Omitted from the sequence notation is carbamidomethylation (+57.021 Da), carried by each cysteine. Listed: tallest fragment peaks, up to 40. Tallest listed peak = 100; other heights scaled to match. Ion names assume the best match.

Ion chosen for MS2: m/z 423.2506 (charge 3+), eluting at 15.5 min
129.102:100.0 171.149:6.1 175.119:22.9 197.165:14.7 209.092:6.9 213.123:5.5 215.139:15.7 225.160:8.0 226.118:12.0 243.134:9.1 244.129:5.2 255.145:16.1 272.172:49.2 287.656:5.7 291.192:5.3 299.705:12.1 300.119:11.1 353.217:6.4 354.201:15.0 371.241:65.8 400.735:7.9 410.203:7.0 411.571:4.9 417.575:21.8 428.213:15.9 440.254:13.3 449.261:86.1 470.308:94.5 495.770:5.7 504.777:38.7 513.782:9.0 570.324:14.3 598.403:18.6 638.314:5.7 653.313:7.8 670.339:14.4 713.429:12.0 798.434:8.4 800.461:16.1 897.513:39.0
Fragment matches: 175.119 -> y1 +R | 272.172 -> y2 +P | 371.241 -> y3 +V | 470.308 -> y4 +V | 598.403 -> y5 +K | 299.705 -> y5²⁺ | 713.429 -> y6 +D | 800.461 -> y7 +S | 400.735 -> y7²⁺ | 513.782 -> y9²⁺ +EP | 570.324 -> y10²⁺ +L | 670.339 -> b6 | 798.434 -> b7 +K | 255.145 -> y2-NH3 | 291.192 -> y5-NH3²⁺ | 504.777 -> y9-H2O²⁺ | 225.160 -> b2-NH3 | 353.217 -> b3-H2O | 354.201 -> b3-NH3 | 653.313 -> b6-NH3 | 440.254 -> b8-H2O²⁺ | 417.575 -> precursor-NH3³⁺ | 215.139 -> int LE-CO | 243.134 -> int LE | 244.129 -> int DK | 300.119 -> int PSD | 428.213 -> int PSDK
What it could be: {"KLEPSDKVVPR": 0.99}
PTMs: none
Intensity explained: 64%
Backbone bonds with an ion: 9 of 10
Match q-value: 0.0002

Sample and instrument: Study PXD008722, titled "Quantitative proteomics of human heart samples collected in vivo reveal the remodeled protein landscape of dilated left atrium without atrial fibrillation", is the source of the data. The sample derives from Homo sapiens. Sample details: material: right atrium biopsy; clinical group: mitral valve regurgitation; fraction: 1. The peptides result from digestion with trypsin. Fragmentation: HCD; instrument: Q Exactive.